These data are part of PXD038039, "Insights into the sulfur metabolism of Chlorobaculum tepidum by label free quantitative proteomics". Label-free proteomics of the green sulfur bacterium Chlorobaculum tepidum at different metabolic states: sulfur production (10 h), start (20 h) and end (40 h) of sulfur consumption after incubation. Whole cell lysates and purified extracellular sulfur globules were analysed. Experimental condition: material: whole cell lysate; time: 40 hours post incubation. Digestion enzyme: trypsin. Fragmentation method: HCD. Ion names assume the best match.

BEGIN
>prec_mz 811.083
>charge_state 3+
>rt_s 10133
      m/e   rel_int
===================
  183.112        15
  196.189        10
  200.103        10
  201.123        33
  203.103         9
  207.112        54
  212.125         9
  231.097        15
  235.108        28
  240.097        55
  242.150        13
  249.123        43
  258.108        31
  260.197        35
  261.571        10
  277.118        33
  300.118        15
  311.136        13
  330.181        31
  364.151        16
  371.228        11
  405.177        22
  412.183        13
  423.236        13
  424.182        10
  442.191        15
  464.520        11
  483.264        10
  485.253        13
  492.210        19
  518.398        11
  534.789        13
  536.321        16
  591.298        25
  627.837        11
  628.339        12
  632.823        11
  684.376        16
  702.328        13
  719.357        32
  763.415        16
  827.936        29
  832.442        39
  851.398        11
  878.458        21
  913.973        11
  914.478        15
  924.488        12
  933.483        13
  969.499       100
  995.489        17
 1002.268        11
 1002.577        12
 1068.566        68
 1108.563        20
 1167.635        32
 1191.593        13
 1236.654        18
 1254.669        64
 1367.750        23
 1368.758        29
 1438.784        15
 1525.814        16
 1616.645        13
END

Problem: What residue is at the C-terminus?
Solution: K (lysine).

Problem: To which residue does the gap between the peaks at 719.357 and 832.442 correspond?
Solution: The residue mass of leucine or isoleucine (L/I) is 113.084, which matches the gap of 113.085.

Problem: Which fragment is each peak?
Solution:
b2-H2O 183.112
int. QA 200.103
b2 201.123
int. TE-CO 203.103
int. SF-CO 207.112
int. TE 231.097
int. SF 235.108
int. EQ-H2O 240.097
int. IQ 242.150
int. FE-CO 249.123
int. EQ 258.108
y2 260.197
int. FE 277.118
b3-H2O 330.181
int. SFE 364.151
y3-H2O 371.228
int. FEQ 405.177
int. SVVH 423.236
y8++ 485.253
int. SFEQ 492.210
y9++ 534.789
y5 591.298
y11++ 627.837
y11++ isotope 628.339
y12++ 684.376
y6-NH3 702.328
y6 719.357
y14++ 763.415
y15++ 827.936
y7 832.442
y16++ 878.458
y17++ 913.973
y17++ isotope 914.478
y8 969.499
y9 1068.566
y10 1167.635
y11-H2O 1236.654
y11 1254.669
y12 1367.750
y12 isotope 1368.758
y13 1438.784
y14 1525.814

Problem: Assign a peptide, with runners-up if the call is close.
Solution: ISFEQATESALSVVHIQSDELK 99%

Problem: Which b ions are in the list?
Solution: b2.

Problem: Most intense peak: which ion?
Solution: Peak m/z 969.499 -> y8: the last 8 residues (HIQSDELK), charge 1+.

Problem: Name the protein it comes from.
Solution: Ribonuclease Y (rny, Q8KEF5), residues 205 to 226.